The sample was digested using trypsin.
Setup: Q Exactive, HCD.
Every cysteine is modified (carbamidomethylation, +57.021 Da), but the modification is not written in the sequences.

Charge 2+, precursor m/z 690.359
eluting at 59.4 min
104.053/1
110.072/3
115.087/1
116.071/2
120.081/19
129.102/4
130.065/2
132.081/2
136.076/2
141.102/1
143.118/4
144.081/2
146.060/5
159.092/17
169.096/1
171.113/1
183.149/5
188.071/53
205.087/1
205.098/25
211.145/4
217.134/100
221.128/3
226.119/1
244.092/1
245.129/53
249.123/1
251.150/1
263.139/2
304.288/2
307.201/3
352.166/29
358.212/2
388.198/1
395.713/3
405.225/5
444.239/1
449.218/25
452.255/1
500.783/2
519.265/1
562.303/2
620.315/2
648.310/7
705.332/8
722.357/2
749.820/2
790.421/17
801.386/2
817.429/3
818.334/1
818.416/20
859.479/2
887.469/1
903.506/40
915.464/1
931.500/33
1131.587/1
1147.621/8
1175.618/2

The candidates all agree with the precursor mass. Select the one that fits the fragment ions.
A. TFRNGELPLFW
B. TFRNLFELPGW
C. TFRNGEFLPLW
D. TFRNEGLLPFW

The answer is TFRNEGLLPFW, option D.

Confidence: 99%
Peak labels:
120.081 → immonium F
159.092 → immonium W
205.098 → y1
221.128 → a2
249.123 → b2
352.166 → y2
358.212 → LPF internal
388.198 → b3-NH3
405.225 → b3
449.218 → y3
519.265 → b4
562.303 → y4
620.315 → a5
648.310 → b5
705.332 → b6
790.421 → a7
801.386 → b7-NH3
818.416 → b7
903.506 → a8
931.500 → b8
1131.587 → y9
1147.621 → a10
1175.618 → b10